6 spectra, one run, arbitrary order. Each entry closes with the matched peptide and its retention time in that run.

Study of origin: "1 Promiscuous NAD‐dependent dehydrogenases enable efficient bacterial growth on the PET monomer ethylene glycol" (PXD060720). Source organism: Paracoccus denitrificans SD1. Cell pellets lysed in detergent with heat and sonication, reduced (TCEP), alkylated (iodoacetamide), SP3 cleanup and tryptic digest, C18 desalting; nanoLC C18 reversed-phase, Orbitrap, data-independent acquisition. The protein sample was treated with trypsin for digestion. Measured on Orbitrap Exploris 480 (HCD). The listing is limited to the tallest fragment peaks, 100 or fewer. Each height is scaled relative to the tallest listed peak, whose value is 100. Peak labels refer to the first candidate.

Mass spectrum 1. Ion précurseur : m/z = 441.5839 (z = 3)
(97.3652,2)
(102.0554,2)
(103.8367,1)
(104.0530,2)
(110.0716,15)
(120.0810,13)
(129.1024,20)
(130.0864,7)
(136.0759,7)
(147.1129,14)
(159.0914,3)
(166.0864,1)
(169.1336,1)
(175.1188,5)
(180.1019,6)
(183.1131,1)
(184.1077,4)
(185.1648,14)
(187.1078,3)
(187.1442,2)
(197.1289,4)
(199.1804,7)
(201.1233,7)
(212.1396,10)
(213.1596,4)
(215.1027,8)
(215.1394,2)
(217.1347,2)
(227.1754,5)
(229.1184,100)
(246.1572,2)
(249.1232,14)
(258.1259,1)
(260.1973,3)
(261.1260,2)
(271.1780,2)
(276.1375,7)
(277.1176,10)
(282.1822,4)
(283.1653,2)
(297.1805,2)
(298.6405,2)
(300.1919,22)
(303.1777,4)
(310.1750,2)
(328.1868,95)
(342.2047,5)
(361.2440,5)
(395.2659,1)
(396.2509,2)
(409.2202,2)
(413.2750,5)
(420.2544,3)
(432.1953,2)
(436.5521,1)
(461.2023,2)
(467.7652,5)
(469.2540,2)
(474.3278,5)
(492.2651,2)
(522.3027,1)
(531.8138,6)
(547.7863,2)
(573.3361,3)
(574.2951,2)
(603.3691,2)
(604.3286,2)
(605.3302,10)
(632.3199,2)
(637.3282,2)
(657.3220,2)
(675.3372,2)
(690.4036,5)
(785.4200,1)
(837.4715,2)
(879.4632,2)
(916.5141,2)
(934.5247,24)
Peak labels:
147.11: y1 +K
260.20: y2 +I
361.24: y3 +T
474.33: y4 +I
603.37: y5 +E
690.40: y6 +S
837.47: y7 +F
934.52: y8 +P
467.77: y8^2+
531.81: y9^2+ +K
605.33: y10^2+ +M[Oxidation]
261.13: b2 +IM[Oxidation]
129.10: y1-H2O
130.09: y1-NH3
916.51: y8-H2O
197.13: b2-CH4SO
785.42: b7-CH4SO
420.25: parent-CH4SO^3+
102.06: immonium E
104.05: immonium M
120.08: immonium F
Hits:
  IM[Oxidation]KPFSEITIK (99%)
RT: 53.1 min

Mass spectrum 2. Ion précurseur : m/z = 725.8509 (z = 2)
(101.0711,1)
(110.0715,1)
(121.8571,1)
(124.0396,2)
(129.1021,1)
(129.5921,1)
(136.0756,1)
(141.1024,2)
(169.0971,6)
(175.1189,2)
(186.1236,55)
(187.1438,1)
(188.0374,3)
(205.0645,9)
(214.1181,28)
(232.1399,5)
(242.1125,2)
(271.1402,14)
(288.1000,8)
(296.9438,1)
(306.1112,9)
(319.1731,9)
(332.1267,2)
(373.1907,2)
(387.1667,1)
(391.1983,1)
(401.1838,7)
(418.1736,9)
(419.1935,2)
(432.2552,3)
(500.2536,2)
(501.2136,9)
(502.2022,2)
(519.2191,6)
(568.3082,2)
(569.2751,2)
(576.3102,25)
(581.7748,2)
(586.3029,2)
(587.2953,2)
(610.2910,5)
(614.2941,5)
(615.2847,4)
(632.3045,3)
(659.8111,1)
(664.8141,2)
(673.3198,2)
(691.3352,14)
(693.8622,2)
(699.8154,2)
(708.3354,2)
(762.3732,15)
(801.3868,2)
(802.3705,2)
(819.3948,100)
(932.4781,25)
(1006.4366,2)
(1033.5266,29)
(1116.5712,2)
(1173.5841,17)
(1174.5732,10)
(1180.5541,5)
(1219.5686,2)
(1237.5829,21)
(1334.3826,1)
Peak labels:
175.12: y1 +R
232.14: y2 +G
319.17: y3 +S
432.26: y4 +I
576.31: y6 +GS
691.34: y7 +D
762.37: y8 +A
819.39: y9 +G
932.48: y10 +I
1033.53: y11 +T
1180.55: y12 +M[Oxidation]
1237.58: y13 +G
214.12: b2 +NV
271.14: b3 +G
418.17: b4 +M[Oxidation]
519.22: b5 +T
632.30: b6 +I
1219.57: b13
673.32: y7-H2O
801.39: y9-H2O
802.37: y9-NH3
581.77: y12-H2O^2+
1173.58: y13-CH4SO
610.29: y13-H2O^2+
501.21: b5-H2O
568.31: b6-CH4SO
614.29: b6-H2O
615.28: b6-NH3
186.12: a2
205.06: int GM[Oxidation]
288.10: int GM[Oxidation]T-H2O
306.11: int GM[Oxidation]T
419.19: int GM[Oxidation]TI
Hits:
  NVGM[Oxidation]TIGADGSISGR (99%)
RT: 28.6 min

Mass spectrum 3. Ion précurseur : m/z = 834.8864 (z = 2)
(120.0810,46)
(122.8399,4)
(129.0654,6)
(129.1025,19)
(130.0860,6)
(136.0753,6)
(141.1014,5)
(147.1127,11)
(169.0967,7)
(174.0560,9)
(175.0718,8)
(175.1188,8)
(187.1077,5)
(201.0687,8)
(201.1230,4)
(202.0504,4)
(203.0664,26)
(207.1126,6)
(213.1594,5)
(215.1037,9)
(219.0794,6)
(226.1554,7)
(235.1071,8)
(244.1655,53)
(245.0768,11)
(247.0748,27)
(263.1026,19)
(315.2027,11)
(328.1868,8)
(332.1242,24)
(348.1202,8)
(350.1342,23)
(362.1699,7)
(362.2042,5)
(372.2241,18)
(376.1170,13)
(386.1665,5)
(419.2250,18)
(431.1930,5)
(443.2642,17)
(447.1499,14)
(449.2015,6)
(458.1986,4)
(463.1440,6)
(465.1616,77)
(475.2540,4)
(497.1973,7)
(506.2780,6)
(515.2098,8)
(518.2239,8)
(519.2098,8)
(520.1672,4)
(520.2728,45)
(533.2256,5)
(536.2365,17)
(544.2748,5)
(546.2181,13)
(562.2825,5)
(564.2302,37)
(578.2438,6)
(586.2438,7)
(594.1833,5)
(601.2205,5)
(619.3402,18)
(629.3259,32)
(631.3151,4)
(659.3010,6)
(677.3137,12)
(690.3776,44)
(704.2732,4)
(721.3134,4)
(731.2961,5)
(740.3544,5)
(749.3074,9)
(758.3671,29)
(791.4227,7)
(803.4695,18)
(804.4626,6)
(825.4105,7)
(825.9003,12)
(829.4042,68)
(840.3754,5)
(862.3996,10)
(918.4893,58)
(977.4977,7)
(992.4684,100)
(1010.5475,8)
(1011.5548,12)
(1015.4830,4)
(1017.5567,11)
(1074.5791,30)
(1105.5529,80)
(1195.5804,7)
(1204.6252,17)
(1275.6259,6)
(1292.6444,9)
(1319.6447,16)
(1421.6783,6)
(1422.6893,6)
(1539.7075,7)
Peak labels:
147.11: y1 +K
244.17: y2 +P
315.20: y3 +A
372.22: y4 +G
443.26: y5 +A
629.33: y7 +GE
758.37: y8 +E
829.40: y9 +A
992.47: y10 +Y
1105.55: y11 +L
1204.63: y12 +V
1319.64: y13 +D
203.07: b2 +DS
350.13: b3 +F
465.16: b4 +D
564.23: b5 +V
677.31: b6 +L
840.38: b7 +Y
129.10: y1-H2O
130.09: y1-NH3
226.16: y2-H2O
740.35: y8-H2O
544.27: y11-H2O^2+
332.12: b3-H2O
447.15: b4-H2O
546.22: b5-H2O
659.30: b6-H2O
175.07: a2
536.24: a5
129.07: int AG
141.10: int AP-CO
169.10: int AP
187.11: int DV-CO
207.11: int SF-CO
213.16: int VL
215.10: int DV
235.11: int SF
263.10: int FD
328.19: int DVL
362.17: int FDV
449.20: int SFDV
475.25: int FDVL
120.08: immonium F
136.08: immonium Y
Hits:
  DSFDVLYAEGEAGAPK (90%)
RT: 62.3 min

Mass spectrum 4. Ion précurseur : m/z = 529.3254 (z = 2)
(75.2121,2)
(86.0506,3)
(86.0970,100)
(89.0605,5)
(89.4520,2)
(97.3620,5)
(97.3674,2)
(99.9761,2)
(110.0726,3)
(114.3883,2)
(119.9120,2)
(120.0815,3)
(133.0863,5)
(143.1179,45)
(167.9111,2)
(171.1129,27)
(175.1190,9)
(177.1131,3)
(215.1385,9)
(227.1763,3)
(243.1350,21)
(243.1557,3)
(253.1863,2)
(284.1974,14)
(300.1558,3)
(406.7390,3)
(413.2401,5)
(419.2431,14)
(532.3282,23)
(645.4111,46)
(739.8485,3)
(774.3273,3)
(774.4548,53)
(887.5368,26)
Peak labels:
175.12: y1 +R
419.24: y3 +IM
532.33: y4 +L
645.41: y5 +L
774.45: y6 +E
887.54: y7 +L
171.11: b2 +GL
284.20: b3 +L
413.24: b4 +E
143.12: a2
215.14: int LE-CO
227.18: int LL
243.14: int LE
86.10: immonium L/I
Hits:
  GLLELLIMR (99%)
RT: 107.3 min

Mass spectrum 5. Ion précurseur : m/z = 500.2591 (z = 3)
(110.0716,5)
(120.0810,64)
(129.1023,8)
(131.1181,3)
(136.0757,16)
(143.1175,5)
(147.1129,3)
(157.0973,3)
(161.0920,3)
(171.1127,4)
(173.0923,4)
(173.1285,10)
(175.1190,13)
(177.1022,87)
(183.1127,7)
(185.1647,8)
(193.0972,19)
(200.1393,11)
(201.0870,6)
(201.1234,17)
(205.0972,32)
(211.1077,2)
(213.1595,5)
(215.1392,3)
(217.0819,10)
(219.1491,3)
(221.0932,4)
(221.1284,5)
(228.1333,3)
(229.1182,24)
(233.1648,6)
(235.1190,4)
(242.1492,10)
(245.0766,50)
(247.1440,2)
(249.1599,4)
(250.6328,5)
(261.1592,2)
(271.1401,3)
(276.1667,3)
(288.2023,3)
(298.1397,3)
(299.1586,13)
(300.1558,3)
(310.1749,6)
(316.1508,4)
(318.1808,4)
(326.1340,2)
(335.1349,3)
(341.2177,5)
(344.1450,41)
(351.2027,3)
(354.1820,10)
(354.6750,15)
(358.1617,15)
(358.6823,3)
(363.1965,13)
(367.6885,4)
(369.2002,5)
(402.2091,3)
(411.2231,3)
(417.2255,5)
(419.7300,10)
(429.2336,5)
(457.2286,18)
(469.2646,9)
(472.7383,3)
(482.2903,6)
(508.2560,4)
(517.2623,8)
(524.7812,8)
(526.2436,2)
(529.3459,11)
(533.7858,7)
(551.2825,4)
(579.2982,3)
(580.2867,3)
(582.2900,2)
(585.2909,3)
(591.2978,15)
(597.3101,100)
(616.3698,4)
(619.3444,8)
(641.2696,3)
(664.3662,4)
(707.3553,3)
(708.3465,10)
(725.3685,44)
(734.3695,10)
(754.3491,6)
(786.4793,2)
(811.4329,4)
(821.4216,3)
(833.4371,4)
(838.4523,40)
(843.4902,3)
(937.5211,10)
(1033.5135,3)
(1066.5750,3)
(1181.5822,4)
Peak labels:
175.12: y1 +R
276.17: y2 +T
363.20: y3 +S
250.63: y4^2+ +H
597.31: y5 +P
299.16: y5^2+
725.37: y6 +Q
838.45: y7 +I
419.73: y7^2+
937.52: y8 +V
469.26: y8^2+
533.79: y9^2+ +E
1181.58: y10 +D
591.30: y10^2+
205.10: b2 +GF
318.18: b3 +I
579.30: y5-H2O
580.29: y5-NH3
707.36: y6-H2O
708.35: y6-NH3
354.18: y6-H2O^2+
354.68: y6-NH3^2+
821.42: y7-NH3
524.78: y9-H2O^2+
582.29: y10-H2O^2+
177.10: a2
185.16: int VI-CO
201.12: int ID-CO
213.16: int VI
217.08: int DE-CO
229.12: int ID
233.16: int FI-CO
235.12: int PH
242.15: int IQ
245.08: int DE
261.16: int FI
326.13: int DEV-H2O
341.22: int VIQ
344.15: int DEV
358.16: int IDE
457.23: int IDEV
110.07: immonium H
120.08: immonium F
Hits:
  GFIDEVIQPHSTR (99%)
Another precursor seems to contribute: STFIEAFGK (2+, m/z 500.26): y1 147.11, y3 351.20, y5 551.28, y6 664.37, y7 811.43
RT: 57.0 min

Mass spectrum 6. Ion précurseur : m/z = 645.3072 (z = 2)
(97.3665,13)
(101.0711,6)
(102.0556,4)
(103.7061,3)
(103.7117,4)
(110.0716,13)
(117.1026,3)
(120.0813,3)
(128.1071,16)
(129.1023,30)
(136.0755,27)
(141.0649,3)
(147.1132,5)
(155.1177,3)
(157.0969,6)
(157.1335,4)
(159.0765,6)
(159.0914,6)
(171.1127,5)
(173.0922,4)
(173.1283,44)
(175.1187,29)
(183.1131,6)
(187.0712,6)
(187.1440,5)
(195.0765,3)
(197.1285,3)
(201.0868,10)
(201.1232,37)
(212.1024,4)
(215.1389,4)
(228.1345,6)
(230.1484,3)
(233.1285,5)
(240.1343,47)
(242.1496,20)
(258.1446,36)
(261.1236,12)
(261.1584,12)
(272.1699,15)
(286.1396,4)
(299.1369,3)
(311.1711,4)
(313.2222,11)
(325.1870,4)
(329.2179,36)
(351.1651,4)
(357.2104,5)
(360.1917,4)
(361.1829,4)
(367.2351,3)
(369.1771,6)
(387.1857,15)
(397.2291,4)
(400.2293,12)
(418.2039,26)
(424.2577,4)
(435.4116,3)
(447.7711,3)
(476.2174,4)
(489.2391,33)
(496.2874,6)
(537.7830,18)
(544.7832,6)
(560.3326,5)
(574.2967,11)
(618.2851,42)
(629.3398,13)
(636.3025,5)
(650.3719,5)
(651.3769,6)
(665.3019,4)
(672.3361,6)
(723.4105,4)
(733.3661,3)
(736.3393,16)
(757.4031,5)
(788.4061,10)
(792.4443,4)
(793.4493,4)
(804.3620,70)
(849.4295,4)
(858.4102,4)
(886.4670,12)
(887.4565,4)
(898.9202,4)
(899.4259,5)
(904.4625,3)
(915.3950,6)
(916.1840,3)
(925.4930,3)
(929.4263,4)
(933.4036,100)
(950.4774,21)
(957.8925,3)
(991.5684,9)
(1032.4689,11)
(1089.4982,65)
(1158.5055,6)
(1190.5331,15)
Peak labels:
175.12: y1 +R
361.18: y3 +GE
418.20: y4 +G
489.24: y5 +A
618.29: y6 +E
804.36: y7 +W
933.40: y8 +E
1032.47: y9 +V
1089.50: y10 +G
1190.53: y11 +T
201.12: b2 +VT
258.14: b3 +G
357.21: b4 +V
672.34: b6 +EW
929.43: b9 +EAG
915.40: y8-H2O
183.11: b2-H2O
240.13: b3-H2O
173.13: a2
230.15: a3
329.22: a4
636.30: parent-H2O^2+
129.10: int GV-CO
141.06: int TG-H2O
157.10: int GV
159.08: int TG
173.09: int EA-CO
187.07: int GE
201.09: int EA
286.14: int GVE
387.19: int TGVE
102.06: immonium E
159.09: immonium W
Hits:
  VTGVEWEAGGER (99%)
RT: 34.2 min